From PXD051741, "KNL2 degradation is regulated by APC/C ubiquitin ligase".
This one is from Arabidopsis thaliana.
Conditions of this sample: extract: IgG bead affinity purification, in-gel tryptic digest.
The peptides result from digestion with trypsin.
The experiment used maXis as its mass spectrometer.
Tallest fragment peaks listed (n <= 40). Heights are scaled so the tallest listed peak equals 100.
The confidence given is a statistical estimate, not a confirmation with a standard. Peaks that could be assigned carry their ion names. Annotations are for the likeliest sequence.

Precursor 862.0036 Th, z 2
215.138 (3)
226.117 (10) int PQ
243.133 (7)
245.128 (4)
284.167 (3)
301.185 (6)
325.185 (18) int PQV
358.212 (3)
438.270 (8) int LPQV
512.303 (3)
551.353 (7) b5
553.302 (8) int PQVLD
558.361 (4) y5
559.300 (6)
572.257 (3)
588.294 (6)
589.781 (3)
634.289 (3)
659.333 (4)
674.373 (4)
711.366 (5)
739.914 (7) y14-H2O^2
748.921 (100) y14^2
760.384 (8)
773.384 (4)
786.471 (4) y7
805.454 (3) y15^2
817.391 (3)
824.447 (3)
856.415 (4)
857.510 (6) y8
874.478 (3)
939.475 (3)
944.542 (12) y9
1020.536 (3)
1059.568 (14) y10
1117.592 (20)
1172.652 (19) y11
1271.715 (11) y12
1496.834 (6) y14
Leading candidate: LLPQVLDSALDAQVLK (confident, 99%)
Mods: none; Calculated monoisotopic mass: 1721.9927 Da; Explained intensity: 68%; Backbone bonds with an ion: 9 of 15; Order taken from the database: P3-Q4, L10-D11, A12-K16